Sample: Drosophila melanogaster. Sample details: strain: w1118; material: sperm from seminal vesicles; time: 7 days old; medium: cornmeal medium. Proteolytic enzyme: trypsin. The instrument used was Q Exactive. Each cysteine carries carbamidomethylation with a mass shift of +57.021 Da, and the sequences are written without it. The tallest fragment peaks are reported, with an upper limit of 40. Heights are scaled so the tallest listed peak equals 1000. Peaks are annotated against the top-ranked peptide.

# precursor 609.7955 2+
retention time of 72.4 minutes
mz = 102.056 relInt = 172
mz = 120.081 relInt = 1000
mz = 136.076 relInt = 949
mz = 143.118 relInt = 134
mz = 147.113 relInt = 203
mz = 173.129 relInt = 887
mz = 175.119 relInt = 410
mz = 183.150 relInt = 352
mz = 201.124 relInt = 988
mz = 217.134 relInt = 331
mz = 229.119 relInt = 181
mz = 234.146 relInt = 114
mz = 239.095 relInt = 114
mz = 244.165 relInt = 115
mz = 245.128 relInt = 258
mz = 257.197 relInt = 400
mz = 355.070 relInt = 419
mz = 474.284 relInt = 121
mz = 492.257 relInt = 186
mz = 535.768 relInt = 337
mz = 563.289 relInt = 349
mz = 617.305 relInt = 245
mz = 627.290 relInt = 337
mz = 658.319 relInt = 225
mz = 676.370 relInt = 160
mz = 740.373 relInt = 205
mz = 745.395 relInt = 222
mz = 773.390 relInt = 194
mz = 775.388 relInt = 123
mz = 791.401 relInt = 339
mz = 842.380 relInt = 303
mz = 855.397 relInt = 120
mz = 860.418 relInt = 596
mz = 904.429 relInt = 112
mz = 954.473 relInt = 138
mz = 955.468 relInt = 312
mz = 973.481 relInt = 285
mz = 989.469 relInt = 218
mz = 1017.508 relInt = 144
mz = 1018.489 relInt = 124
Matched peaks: [(120.081, "immonium F"), (136.076, "immonium Y"), (173.129, "a2"), (175.119, "y1"), (201.124, "b2"), (492.257, "y4-CH4SO"), (563.289, "y5-CH4SO"), (627.290, "y5"), (740.373, "y6"), (791.401, "y7-CH4SO"), (855.397, "y7")]
Candidate sequences:
1. SLYDLAFSM(ox)R | 0.90
Mods: oxidation on M9
Theoretical neutral mass: 1217.5751 Da
Cleavages seen: 5 of 9
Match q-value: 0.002
Order not fixed by the main ion series: S1-L2, A6-M9